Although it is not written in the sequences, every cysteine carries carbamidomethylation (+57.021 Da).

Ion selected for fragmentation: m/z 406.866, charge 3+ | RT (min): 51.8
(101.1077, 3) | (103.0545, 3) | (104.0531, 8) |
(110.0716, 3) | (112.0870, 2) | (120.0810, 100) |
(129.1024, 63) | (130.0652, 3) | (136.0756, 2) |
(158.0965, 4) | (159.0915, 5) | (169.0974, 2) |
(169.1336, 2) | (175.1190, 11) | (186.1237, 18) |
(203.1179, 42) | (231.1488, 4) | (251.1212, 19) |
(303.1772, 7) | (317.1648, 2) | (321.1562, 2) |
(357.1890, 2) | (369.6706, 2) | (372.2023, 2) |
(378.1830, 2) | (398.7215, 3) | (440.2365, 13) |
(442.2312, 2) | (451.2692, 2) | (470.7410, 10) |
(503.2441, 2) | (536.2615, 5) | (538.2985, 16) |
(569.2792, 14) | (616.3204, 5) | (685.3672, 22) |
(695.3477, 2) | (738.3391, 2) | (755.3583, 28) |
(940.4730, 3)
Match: FMGKWEHQR [confident]
Elemental formula: C55H79N17O13S; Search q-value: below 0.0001; From protein: Uncharacterized protein (LtaPh_1612200, A0A640KCQ4); Location: 899-907; Taxon: Leishmania tarentolae; Measured neutral mass: 1217.576 Da
Ions assigned: K immonium = 101.1077, M immonium = 104.0531, H immonium = 110.0716, R-NH3 immonium = 112.0870, F immonium = 120.0810, W immonium = 159.0915, y1 = 175.1190, internal GK = 186.1237, a2 = 251.1212, y2 = 303.1772, internal MGK = 317.1648, y5-NH3++ = 369.6706, internal GKW = 372.2023, y5++ = 378.1830, y3 = 440.2365, y6++ = 442.2312, y7++ = 470.7410, internal MGKW = 503.2441, y8++ = 536.2615, y4 = 569.2792, y5-NH3 = 738.3391, y5 = 755.3583, y7 = 940.4730

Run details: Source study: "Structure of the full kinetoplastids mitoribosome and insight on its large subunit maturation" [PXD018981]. Species in the dataset: Leishmania tarentolae and Trypanosoma cruzi cruzi. Proteolysis was carried out with trypsin. Analysis was carried out on Q Exactive.